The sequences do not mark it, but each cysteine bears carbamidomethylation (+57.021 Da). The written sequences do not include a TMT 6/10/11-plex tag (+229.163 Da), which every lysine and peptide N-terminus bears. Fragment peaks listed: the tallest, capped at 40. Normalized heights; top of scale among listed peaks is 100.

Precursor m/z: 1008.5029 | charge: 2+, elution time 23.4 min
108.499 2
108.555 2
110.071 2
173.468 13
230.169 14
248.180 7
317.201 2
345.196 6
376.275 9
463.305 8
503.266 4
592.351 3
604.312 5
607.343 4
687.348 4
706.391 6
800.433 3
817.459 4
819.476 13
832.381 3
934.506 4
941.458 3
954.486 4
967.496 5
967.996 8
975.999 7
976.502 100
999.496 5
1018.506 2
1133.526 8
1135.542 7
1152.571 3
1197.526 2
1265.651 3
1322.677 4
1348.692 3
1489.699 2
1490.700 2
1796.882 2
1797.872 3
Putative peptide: DGTTM[+15.9949]LW[+31.9898]DLNESK - good, 90%
Calculated mass: 2014.9923 Da | Precursor error: -0.5 ppm | Bond coverage: 11 of 12 | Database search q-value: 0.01 | Organism: Chaetomium thermophilum | Observed mass: 2014.991 Da | Residues whose order the peaks leave open: G2-T3
Peaks accounted for:
230.169: cleaved tag
317.201: a1
345.196: b1
376.275: y1
463.305: y2
503.266: b3
592.351: y3
604.312: b4
687.348: b5-CH4SO
706.391: y4
800.433: b6-CH4SO
819.476: y5
934.506: y6
976.502: parent-CH4SO^2
999.496: parent-H2O^2
1018.506: b7-CH4SO
1133.526: b8-CH4SO
1135.542: y7-NH3
1152.571: y7
1197.526: b8
1265.651: y8
1348.692: y9-CH4SO
1489.699: b11-CH4SO
1490.700: b11-CH4SO iso1

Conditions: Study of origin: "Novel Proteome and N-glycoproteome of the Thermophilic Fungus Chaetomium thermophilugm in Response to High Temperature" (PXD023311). Taxon: Thermochaetoides thermophila. The sample: strain: CGMCC 3.17990; material: mycelium; medium: CCM medium; time: 3 days growth; temperature: 30, 50 and 55 °C mixed in one TMT set; fraction: 14. Proteolytic enzyme: trypsin. Instrument: Q Exactive Plus (fragmentation by HCD).